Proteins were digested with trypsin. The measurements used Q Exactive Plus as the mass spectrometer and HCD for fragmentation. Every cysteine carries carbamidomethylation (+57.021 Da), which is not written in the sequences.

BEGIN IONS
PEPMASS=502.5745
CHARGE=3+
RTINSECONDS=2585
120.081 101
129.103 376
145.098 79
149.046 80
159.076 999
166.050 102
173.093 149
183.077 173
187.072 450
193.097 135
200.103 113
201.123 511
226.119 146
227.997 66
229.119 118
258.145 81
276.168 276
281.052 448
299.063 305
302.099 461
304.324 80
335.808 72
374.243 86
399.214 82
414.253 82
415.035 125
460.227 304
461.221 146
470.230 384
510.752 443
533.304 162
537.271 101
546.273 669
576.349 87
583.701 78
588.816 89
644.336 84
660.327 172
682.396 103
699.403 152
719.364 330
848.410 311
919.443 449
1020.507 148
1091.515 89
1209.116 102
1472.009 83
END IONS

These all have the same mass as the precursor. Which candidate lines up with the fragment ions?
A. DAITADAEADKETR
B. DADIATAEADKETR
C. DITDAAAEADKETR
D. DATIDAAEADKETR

The answer is B. Matches (b and y ions) = 8 for A, 12 for B, 7 for C and 8 for D.

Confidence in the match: confident
Peak labels: 159.076 [a(2)] | 546.273 [y(10)^2+] | 201.123 [int(DI-CO)] | 302.099 [b(3)] | 187.072 [b(2)] | 919.443 [y(8)] | 510.752 [y(9)^2+] | 719.364 [y(6)] | 848.410 [y(7)] | 460.227 [y(8)^2+] | 276.168 [y(2)] | 660.327 [y(12)^2+] | 533.304 [y(4)] | 173.093 [int(AT)] | 1020.507 [y(9)] | 229.119 [int(DI)] | 537.271 [y(10)-H2O^2+] | 258.145 [int(KE)] | 145.098 [int(AT-CO)]